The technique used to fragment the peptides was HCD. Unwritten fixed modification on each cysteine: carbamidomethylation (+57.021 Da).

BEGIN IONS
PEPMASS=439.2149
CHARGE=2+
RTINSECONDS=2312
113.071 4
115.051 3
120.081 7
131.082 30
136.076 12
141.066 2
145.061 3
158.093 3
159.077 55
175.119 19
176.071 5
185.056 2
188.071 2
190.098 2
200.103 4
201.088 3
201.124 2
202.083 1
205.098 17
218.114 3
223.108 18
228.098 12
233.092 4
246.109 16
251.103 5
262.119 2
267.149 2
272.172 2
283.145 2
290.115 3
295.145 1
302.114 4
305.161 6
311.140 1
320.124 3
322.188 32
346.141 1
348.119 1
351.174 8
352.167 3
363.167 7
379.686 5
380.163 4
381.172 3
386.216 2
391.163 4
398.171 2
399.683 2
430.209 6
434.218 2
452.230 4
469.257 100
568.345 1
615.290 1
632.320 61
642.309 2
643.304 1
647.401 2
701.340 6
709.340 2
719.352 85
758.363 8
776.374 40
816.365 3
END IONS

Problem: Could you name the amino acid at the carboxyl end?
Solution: R = arginine.

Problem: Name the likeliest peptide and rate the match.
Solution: {"TGSYFFR": "99%"}

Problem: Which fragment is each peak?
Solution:
* 120.081 = F immonium
* 131.082 = a2
* 136.076 = Y immonium
* 141.066 = b2-H2O
* 145.061 = int. GS
* 158.093 = y1-NH3
* 159.077 = b2
* 175.119 = y1
* 218.114 = a3
* 223.108 = int. SY-CO
* 228.098 = b3-H2O
* 233.092 = int. SY-H2O
* 246.109 = b3
* 251.103 = int. SY
* 267.149 = int. FF-CO
* 283.145 = int. YF-CO
* 295.145 = int. FF
* 305.161 = y2-NH3
* 311.140 = int. YF
* 322.188 = y2
* 351.174 = y5-H2O^2+
* 379.686 = y6-H2O^2+
* 380.163 = int. SYF-H2O
* 391.163 = b4-H2O
* 398.171 = int. SYF
* 430.209 = precursor-H2O^2+
* 452.230 = y3-NH3
* 469.257 = y3
* 615.290 = y4-NH3
* 632.320 = y4
* 701.340 = y5-H2O
* 719.352 = y5
* 758.363 = y6-H2O
* 776.374 = y6

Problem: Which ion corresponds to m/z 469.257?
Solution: m/z 469.257 is assigned as y3, that is, the last 3 residues (FFR), charge 1+.

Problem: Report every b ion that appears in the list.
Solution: b2 and b3.

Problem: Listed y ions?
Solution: y1, y2, y3, y4, y5 and y6.

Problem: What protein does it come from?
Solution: Sialic acid-binding Ig-like lectin 5 (SIGLEC5, O15389), residues 113 to 119; it is shared, with other genes numbering 1.